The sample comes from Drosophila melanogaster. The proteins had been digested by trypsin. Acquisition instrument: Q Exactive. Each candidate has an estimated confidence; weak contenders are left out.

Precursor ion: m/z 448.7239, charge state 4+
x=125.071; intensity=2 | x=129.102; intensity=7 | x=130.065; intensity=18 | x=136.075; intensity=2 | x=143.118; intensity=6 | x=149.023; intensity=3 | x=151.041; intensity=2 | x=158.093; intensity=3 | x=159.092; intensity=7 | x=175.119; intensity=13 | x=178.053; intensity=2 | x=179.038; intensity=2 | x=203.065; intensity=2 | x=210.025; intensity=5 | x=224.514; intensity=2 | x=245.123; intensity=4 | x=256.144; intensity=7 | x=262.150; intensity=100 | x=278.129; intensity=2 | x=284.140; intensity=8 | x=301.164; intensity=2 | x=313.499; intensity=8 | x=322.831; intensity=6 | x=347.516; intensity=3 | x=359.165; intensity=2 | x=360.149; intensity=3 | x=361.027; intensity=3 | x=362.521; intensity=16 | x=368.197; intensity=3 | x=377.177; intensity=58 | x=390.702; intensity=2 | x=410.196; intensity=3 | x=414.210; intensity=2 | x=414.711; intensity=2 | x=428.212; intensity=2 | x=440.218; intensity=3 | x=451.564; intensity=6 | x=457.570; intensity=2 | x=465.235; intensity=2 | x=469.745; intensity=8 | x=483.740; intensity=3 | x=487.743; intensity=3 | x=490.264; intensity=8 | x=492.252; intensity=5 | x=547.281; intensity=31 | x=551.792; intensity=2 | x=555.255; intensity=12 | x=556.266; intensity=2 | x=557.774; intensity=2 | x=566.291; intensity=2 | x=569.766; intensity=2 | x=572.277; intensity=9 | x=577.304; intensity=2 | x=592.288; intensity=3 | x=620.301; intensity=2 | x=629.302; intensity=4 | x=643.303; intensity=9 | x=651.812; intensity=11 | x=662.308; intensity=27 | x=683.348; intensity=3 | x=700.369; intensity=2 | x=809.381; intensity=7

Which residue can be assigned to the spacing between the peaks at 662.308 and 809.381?
The step is 147.073; phenylalanine (F) has residue mass 147.068 and matches it.

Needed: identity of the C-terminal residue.
Arginine, i.e. R.

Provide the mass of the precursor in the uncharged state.
Subtract 1.00728 from the m/z and multiply the result by 4: 1790.866 Da.

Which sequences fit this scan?
KGRDDKPWFDGLDSR (prob. 0.99)

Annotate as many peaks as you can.
158.093 y1-17
159.092 immonium W
175.119 y1
203.065 internal DS
245.123 y2-17
256.144 internal PW-28
262.150 y2
278.129 b5-17^2
284.140 internal PW
359.165 y3-18
360.149 y3-17
377.177 y3
390.702 b7-17^2
440.218 b4-17
483.740 b8-17^2
490.264 y4
492.252 b8^2
547.281 y5
555.255 y14^3
572.277 b5
643.303 b11-17^2
651.812 b11^2
662.308 y6
683.348 b6-17
700.369 b6
809.381 y7